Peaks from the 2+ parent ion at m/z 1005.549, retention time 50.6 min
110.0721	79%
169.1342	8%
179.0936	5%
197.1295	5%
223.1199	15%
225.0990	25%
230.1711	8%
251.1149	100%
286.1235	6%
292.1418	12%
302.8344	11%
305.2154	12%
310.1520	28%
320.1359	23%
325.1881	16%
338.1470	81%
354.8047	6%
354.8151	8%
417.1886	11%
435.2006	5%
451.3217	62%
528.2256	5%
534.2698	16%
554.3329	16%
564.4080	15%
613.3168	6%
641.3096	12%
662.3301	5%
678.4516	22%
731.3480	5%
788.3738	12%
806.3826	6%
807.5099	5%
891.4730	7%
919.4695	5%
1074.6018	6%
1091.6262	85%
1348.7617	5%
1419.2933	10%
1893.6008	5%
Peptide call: [Acetyl]-AHSPVQSGLPGMQNLK[TMTpro]
Confidence: 99%
Other possibilities: n/a
Mods: acetylation on the N-terminus and a TMTpro tag on K16
Theoretical neutral mass: 2009.0689 Da
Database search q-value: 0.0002
Protein: Serine/threonine-protein kinase 24 (Stk24, Q99KH8)
Residues: 2-17
Organism: Mus musculus
Neutral mass: 2009.083 Da
Marked peaks: [(110.07, "imm H"), (169.13, "int PV-CO"), (197.13, "int PV"), (223.12, "a2"), (225.10, "int HS"), (251.11, "b2"), (286.12, "int PGM"), (305.22, "cleaved tag"), (310.15, "a3"), (320.14, "b3-H2O"), (325.19, "int PVQ"), (338.15, "b3"), (417.19, "b4-H2O"), (435.20, "b4"), (451.32, "y1"), (528.23, "int PGMQN"), (534.27, "b5"), (564.41, "y2"), (641.31, "int PGMQNL"), (662.33, "b6"), (678.45, "y3"), (731.35, "b7-H2O"), (788.37, "b8-H2O"), (806.38, "b8"), (891.47, "a9"), (919.47, "b9"), (1074.60, "y7-NH3"), (1091.63, "y7"), (1348.76, "y10")]

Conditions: The sample was prepared from Mus musculus. Experimental condition: run type: fraction series; material: white adipose tissue; fraction: basic pH reverse phase fraction 34. For digestion, trypsin was used. The instrument in this experiment was Q Exactive HF; ions were fragmented by HCD.